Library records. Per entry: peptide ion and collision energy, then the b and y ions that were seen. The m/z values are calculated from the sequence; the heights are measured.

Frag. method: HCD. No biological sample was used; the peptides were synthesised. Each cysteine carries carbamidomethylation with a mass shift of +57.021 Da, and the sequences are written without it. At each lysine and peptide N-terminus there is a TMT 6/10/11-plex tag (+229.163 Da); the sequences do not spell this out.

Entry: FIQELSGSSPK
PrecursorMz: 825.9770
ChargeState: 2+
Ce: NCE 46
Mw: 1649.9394
mz_array: [376.276,377.239,473.328,490.323,560.361,618.381,647.393,704.414,747.424,791.446,860.508,904.530,947.540,1004.561,1033.573,1091.593]
intensity_array: [18.0,100.0,54.0,37.0,7.0,34.0,4.0,6.0,32.0,6.0,6.0,3.0,3.0,2.0,2.0,2.0]
label: ["y1","b1","y2","b2","y3","b3","y4","y5","b4","y6","b5","y7","b6","b7","y8","b8"]

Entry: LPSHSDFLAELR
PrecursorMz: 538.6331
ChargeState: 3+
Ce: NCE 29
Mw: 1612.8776
mz_array: [175.119,288.203,332.703,343.254,376.219,417.246,433.732,488.283,507.266,527.339,544.280,563.808,599.327,601.367,636.323,663.848,748.435,863.462,866.457,950.494]
intensity_array: [11.0,48.0,51.0,15.0,40.0,9.0,100.0,40.0,53.0,61.0,12.0,23.0,21.0,34.0,7.0,17.0,43.0,39.0,2.0,68.0]
label: ["y1","y2","b4++","b1","b5++","y3","b6++","y4","b7++","b3","y9++","b8++","b9++","y5","y11++","b10++","y6","y7","b6","y8"]

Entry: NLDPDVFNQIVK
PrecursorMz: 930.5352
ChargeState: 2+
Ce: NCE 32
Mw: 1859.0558
mz_array: [344.213,376.276,457.297,475.344,572.324,588.428,716.487,784.404,830.530,883.472,977.598,1030.541,1076.667,1144.584,1191.693,1272.642,1288.746,1385.726,1403.773,1484.795,1516.857]
intensity_array: [14.0,26.0,12.0,16.0,100.0,8.0,4.0,20.0,7.0,10.0,10.0,5.0,12.0,4.0,1.0,7.0,59.0,7.0,7.0,6.0,3.0]
label: ["b1","y1","b2","y2","b3","y3","y4","b5","y5","b6","y6","b7","y7","b8","y8","b9","y9","b10","y10","b11","y11"]

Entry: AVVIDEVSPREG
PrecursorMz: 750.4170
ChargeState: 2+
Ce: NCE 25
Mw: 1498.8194
mz_array: [301.207,400.276,458.236,499.344,545.268,612.428,644.336,648.380,712.901,727.455,773.379,856.498,888.406,955.566,1001.490,1042.598,1100.558,1199.627]
intensity_array: [24.0,26.0,10.0,26.0,8.0,10.0,40.0,16.0,24.0,100.0,85.0,28.0,9.0,12.0,14.0,18.0,19.0,17.0]
label: ["b1","b2","y4","b3","y5","b4","y6","b10++","b11++","b5","y7","b6","y8","b7","y9","b8","y10","y11"]

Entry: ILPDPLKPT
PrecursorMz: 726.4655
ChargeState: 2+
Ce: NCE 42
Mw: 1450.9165
mz_array: [217.118,343.254,456.338,574.376,618.410,668.418,687.460,765.471,784.513,878.555,899.540,996.593,1109.677]
intensity_array: [6.0,100.0,67.0,14.0,16.0,71.0,4.0,2.0,65.0,6.0,3.0,14.0,5.0]
label: ["y2","b1","b2","y3","b7++","b4","y4","b5","y5","b6","y6","y7","y8"]

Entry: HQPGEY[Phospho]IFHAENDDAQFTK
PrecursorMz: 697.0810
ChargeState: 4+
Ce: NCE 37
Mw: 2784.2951
mz_array: [248.147,367.229,376.276,389.706,477.323,495.288,497.232,511.221,567.763,616.603,624.392,641.297,654.946,709.826,745.345,752.450,809.866,866.888,924.401,981.915,1004.456,1017.433,1081.463,1134.518,1281.587]
intensity_array: [8.0,22.0,69.0,13.0,100.0,48.0,5.0,18.0,6.0,4.0,82.0,5.0,8.0,16.0,10.0,8.0,13.0,10.0,12.0,42.0,6.0,21.0,9.0,7.0,9.0]
label: ["b2++","b1","y1","b5++","y2","b2","b10+++","b6++","b7++","b13+++","y3","b8++","b14+++","b9++","b10++","y4","b11++","b12++","b13++","b14++","y14++","b15++","b16++","b7","b8"]

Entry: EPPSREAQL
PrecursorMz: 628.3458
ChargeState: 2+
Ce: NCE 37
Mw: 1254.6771
mz_array: [132.102,260.160,359.213,398.729,449.243,456.266,463.251,498.769,562.799,640.350,703.373,800.426,897.479,925.494,996.531]
intensity_array: [6.0,8.0,78.0,10.0,31.0,8.0,51.0,37.0,68.0,5.0,3.0,10.0,100.0,20.0,12.0]
label: ["y1","y2","b1","b5++","y8++","b2","b6++","b7++","b8++","b4","y6","y7","y8","b6","b7"]

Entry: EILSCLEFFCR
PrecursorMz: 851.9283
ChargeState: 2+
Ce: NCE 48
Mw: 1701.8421
mz_array: [175.119,335.150,359.213,472.297,482.218,585.381,629.286,672.413,832.444,871.413,945.528,1074.570]
intensity_array: [34.0,10.0,100.0,53.0,4.0,34.0,19.0,20.0,18.0,4.0,5.0,4.0]
label: ["y1","y2","b1","b2","y3","b3","y4","b4","b5","y6","b6","b7"]

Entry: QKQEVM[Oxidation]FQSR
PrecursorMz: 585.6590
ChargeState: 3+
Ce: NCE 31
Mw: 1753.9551
mz_array: [120.081,175.119,262.151,358.247,390.210,422.276,486.798,536.332,537.278,609.849,683.384,684.313,699.374,747.413,783.382,790.929,912.424,1040.483]
intensity_array: [10.0,42.8,5.7,32.9,5.7,28.6,100.0,80.0,11.4,54.3,31.4,8.6,30.0,32.9,21.4,34.3,5.7,7.1]
label: ["imm. F","y1","y2","b2++","y3","b3++","b4++","b5++","y4","b6++","b7++","y5","y9++","b8++","y6","b9++","y7","y8"]

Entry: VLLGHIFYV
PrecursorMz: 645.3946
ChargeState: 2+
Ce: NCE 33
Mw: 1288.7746
mz_array: [281.150,329.239,375.247,428.218,431.789,442.323,505.323,555.407,586.855,612.428,749.487,862.571]
intensity_array: [6.0,2.0,100.0,1.0,46.0,2.0,24.0,3.0,5.0,21.0,19.0,4.0]
label: ["y2","b1","b5++","y3","b6++","b2","b7++","b3","b8++","b4","b5","b6"]

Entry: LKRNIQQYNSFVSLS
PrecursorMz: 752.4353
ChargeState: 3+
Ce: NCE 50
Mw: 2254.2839
mz_array: [106.050,219.134,343.254,350.760,428.810,485.832,542.374,606.403,670.432,700.512,751.964,808.985,856.613,1083.740,1211.799]
intensity_array: [9.0,19.0,25.0,9.0,15.0,25.0,39.0,100.0,73.0,10.0,24.0,58.0,6.0,4.0,7.0]
label: ["y1","y2","b1","b2++","b3++","b4++","b5++","b6++","b7++","b2","b8++","b9++","b3","b5","b6"]

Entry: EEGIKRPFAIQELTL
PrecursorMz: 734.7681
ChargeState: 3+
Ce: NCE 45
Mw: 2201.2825
mz_array: [132.102,233.150,359.213,488.255,508.313,545.277,586.364,658.361,708.424,743.943,787.456,800.485,864.514,929.035,1015.619,1171.720,1415.841]
intensity_array: [67.0,100.0,67.0,42.0,34.0,50.0,24.0,28.0,37.0,60.0,20.0,39.0,41.0,15.0,7.0,4.0,8.0]
label: ["y1","y2","b1","b2","b5++","b3","b6++","b4","b8++","b9++","y7","b10++","b11++","b12++","b5","b6","b8"]

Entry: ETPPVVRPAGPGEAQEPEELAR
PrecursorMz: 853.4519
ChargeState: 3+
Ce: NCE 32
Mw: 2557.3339
mz_array: [175.119,246.156,460.260,488.283,504.806,588.851,617.361,663.320,691.831,714.378,753.434,758.920,775.876,794.438,843.421,858.468,903.461,922.989,971.479,1001.521,1036.036,1042.516,1050.048,1100.572,1157.100,1192.618,1325.633,1550.745]
intensity_array: [53.3,6.7,80.0,30.0,66.7,6.7,10.0,10.0,6.7,76.7,23.3,46.7,16.7,13.3,10.0,20.0,3.3,100.0,10.0,13.3,26.7,23.3,80.0,70.0,10.0,20.0,6.7,23.3]
label: ["y1","y2","b2","y4","b7++","b9++","b10++","y12++","y13++","y6","b5","b13++","y15++","b14++","y7","b15++","y17++","b16++","y8","y19++","b18++","y9","y20++","y21++","b20++","b21++","y12","y15"]

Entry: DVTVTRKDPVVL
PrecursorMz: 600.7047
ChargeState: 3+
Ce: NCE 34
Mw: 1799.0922
mz_array: [231.170,345.197,427.292,444.266,545.313,644.382,687.411,728.458]
intensity_array: [25.0,37.5,37.5,25.0,25.0,12.5,100.0,25.0]
label: ["y2","b1","y4","b2","b3","b4","b8++","y11++"]